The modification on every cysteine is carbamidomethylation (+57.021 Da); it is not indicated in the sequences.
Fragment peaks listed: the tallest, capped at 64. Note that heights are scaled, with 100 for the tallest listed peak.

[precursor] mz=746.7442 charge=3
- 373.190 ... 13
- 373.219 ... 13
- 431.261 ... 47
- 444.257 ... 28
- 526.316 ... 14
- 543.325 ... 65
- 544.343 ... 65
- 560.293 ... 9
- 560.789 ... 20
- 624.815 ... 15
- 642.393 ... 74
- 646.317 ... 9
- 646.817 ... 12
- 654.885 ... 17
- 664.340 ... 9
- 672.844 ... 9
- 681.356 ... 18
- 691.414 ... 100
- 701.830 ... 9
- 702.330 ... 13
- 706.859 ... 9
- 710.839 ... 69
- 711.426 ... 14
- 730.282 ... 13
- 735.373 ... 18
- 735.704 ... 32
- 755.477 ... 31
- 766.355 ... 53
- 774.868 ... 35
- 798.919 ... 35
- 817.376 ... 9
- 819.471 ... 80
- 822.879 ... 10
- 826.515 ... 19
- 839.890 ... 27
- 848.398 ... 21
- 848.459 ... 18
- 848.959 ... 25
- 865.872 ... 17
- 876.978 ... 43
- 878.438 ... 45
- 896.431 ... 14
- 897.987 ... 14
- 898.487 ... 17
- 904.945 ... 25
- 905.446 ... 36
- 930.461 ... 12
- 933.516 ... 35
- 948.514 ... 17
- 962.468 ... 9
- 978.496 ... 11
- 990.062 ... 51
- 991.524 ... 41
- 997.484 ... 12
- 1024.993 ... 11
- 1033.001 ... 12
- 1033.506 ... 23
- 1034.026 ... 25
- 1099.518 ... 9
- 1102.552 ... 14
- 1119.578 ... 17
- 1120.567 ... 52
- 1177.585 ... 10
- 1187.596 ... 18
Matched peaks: 373.22 -> y(3) +PTR | 444.26 -> y(4) +A | 543.33 -> y(5) +V | 642.39 -> y(6) +V | 755.48 -> y(7) +I | 826.52 -> y(8) +A | 526.32 -> y(10)^2 +PQ | 654.89 -> y(12)^2 +KE | 711.43 -> y(13)^2 +I | 819.47 -> y(15)^2 +SE | 876.98 -> y(16)^2 +D | 990.06 -> y(18)^2 +LI | 373.19 -> b(3) +MQL | 817.38 -> b(7) | 930.46 -> b(8) +I | 1187.60 -> b(10) +KE | 706.86 -> b(12)^2 +PQ | 798.92 -> b(14)^2 +AI | 848.46 -> b(15)^2 +V | 897.99 -> b(16)^2 +V | 848.96 -> b(15)^2 M+1 | 898.49 -> b(16)^2 M+1
Peptide call: MQLIDSEIKEPQAIVVAPTR, 99%
PTMs: none; Molecular formula: C98H168N26O31S; Calculated mass: 2237.2090 Da; Precursor mass error: +0.8 ppm; Share of listed intensity explained: 37%; Bonds covered: 13 of 19; Neutral mass: 2237.211 Da; Order not shown by the fragments: M1-Q2, S6-E7, K9-E10, P11-Q12, P18-R20

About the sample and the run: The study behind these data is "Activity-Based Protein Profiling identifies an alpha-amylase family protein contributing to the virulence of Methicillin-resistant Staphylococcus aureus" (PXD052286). Organism of origin: Staphylococcus aureus. Sample conditions: strain: USA300 JE2; material: cells; medium: tryptic soy agar with 100 mM MgCl2; time: 24 h growth; extract: streptavidin enrichment of probe-labelled proteins. The peptides result from digestion with trypsin. These are CID spectra acquired on LTQ Orbitrap.